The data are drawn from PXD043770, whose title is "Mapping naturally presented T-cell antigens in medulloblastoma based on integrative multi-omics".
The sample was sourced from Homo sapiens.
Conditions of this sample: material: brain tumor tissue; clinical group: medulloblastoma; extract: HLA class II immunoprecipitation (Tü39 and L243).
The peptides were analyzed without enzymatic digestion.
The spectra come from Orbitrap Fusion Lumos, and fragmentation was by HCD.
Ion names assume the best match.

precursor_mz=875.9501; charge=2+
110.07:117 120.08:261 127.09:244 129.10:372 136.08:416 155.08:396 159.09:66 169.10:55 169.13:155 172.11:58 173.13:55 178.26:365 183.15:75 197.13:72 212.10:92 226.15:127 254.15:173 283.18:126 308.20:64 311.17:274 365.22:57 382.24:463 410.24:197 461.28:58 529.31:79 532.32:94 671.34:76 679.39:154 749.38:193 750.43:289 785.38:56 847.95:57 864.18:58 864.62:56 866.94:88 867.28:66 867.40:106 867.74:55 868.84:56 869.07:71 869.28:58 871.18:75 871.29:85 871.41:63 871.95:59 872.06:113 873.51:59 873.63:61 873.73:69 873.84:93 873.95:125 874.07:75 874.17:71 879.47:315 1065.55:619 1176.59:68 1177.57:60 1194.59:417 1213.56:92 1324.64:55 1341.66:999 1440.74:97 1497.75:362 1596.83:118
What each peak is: {"y4": 461.28, "y5 +A": 532.32, "y6 +F": 679.39, "y7 +A": 750.43, "y8 +E": 879.47, "y9 +W": 1065.55, "y10 +E": 1194.59, "y11 +F": 1341.66, "y11^2": 671.34, "y12 +V": 1440.74, "y13 +G": 1497.75, "y13^2": 749.38, "y14 +V": 1596.83, "b2 +GP": 155.08, "b3 +V": 254.15, "b4 +G": 311.17, "b5 +V": 410.24, "y1-18": 129.10, "y10-18": 1176.59, "y10-17": 1177.57, "y11-17": 1324.64, "a2": 127.09, "a3": 226.15, "a4": 283.18, "a5": 382.24, "p-18^2": 866.94, "internal PV-28": 169.13, "internal PV": 197.13, "imm(F)": 120.08, "imm(W)": 159.09}
Call: GPVGVFEWEAFARGTK (high)
Elemental formula: C82H119N21O22; Theoretical neutral mass: 1749.8839 Da; Mass error: +1.0 ppm; Intensity explained: 69%; Cleavages seen: 11 of 15; Precursor neutral mass: 1749.886 Da